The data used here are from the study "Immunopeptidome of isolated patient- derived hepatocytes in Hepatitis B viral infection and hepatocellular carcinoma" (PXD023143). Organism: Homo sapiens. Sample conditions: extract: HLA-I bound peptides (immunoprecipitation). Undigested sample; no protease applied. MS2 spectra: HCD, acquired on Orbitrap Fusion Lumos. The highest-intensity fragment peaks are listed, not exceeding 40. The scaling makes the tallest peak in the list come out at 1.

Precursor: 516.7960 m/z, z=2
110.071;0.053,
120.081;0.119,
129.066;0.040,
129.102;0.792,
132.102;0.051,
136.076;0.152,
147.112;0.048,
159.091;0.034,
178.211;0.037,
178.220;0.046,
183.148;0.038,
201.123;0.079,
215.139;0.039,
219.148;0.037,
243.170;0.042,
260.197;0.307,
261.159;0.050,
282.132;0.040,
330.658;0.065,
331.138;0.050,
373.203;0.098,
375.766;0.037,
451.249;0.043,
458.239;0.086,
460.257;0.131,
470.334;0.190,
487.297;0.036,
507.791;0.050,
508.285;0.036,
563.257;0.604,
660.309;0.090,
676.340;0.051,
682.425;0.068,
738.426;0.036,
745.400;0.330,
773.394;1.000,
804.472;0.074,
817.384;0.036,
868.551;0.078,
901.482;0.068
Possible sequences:
1. YQRDPLKL - 95%
Mods: none
Elemental formula: C47H77N13O13
Calculated mass: 1031.5764 Da
Precursor mass error: +1.0 ppm
Bonds covered: 4 of 7
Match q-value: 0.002
Organism: Homo sapiens
Precursor neutral mass: 1031.577 Da
Order not fixed by the main ion series: Y1-D4
Peak annotations:
| m/z | ion |
|---|---|
| 132.102 | y1 |
| 260.197 | y2 |
| 470.334 | y4 |
| 563.257 | b4 |
| 282.132 | b4 2+ |
| 660.309 | b5 |
| 330.658 | b5 2+ |
| 773.394 | b6 |
| 901.482 | b7 |
| 451.249 | b7 2+ |
| 243.170 | y2-NH3 |
| 745.400 | a6 |
| 507.791 | precursor-H2O 2+ |
| 508.285 | precursor-NH3 2+ |
| 136.076 | imm(Y) |